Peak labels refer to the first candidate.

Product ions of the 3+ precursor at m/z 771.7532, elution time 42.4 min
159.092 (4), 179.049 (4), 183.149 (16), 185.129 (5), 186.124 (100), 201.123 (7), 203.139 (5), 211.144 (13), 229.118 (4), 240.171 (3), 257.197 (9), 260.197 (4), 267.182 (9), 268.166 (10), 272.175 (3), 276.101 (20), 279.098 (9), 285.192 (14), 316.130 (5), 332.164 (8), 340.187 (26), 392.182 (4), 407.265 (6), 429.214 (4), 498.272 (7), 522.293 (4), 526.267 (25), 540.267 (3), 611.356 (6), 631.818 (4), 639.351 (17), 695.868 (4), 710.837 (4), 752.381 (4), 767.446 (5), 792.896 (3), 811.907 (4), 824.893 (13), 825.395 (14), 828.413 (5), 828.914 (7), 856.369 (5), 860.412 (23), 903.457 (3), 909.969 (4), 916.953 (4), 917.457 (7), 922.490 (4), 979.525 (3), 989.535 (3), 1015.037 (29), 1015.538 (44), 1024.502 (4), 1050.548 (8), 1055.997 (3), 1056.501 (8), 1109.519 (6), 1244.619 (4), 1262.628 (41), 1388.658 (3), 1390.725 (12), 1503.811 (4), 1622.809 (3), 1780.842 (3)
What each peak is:
- 260.197: y2
- 407.265: y3
- 522.293: y4
- 752.381: y6
- 922.490: y8
- 1050.548: y10
- 1262.628: y12
- 631.818: y12 2+
- 1390.725: y13
- 695.868: y13 2+
- 1503.811: y14
- 909.969: y16 2+
- 1015.037: y18 2+
- 186.124: b1
- 285.192: b2
- 1244.619: y12-H2O
- 267.182: b2-H2O
- 268.166: b2-NH3
- 257.197: a2
- 183.149: internal PL-CO
- 211.144: internal PL
- 316.130: internal EW
- 340.187: internal PLE
- 429.214: internal LEW
- 526.267: internal PLEW
- 639.351: internal PLEWI
- 767.446: internal PLEWIK
- 159.092: imm W
- 1015.538: y18 2+ M+1
Putative IDs:
1. [+57.0215]-KVPLEWIKPDGAGLTEDFIK (confidence 0.60)
2. K[+57.0215]VPLEWIKPDGAGLTEDFIK (confidence 0.30)
The peaks do not settle the modification site.

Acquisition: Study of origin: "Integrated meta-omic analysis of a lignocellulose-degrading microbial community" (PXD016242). Recorded for this sample: organism: SEM1b microbial consortium (Ruminiclostridium thermocellum, Coprothermobacter proteolyticus, Methanothermobacter thermautotrophicus and others); material: cells from culture; medium: spruce cellulose medium; time: 38 h. Protein cleavage by trypsin. Mass spectrometer Q Exactive, fragmentation HCD.